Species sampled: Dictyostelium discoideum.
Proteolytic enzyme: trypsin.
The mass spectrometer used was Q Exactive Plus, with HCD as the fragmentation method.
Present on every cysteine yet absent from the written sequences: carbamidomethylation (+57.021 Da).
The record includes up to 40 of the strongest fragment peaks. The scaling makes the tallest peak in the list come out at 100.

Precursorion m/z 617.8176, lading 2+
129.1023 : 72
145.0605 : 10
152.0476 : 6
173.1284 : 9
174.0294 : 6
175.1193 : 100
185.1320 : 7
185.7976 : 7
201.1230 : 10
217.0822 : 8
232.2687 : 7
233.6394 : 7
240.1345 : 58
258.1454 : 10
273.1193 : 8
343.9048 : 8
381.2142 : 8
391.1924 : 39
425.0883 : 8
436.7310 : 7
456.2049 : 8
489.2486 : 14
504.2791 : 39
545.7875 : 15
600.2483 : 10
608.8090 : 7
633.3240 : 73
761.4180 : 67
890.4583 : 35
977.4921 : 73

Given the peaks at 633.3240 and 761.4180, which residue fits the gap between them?
The match is lysine (K): gap 128.0940, residue mass 128.0950.

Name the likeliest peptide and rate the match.
  GSISEKEITDR (99%)

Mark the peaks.
145.0605 (b2), 173.1284 (SI-28 internal), 175.1193 (y1), 201.1230 (SI internal), 217.0822 (SE internal), 240.1345 (b3-18), 258.1454 (b3), 273.1193 (y2-17), 381.2142 (y6^2), 391.1924 (y3), 436.7310 (y7-18^2), 456.2049 (b5-18), 489.2486 (y8^2), 504.2791 (y4), 545.7875 (y9^2), 608.8090 (precursor-18^2), 633.3240 (y5), 761.4180 (y6), 890.4583 (y7), 977.4921 (y8)

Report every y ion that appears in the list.
y1, y3, y4, y5, y6, y7, y8 and y9.

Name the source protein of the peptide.
Acyl carrier protein, mitochondrial (ndufab1, Q54E22), residues 38 to 48.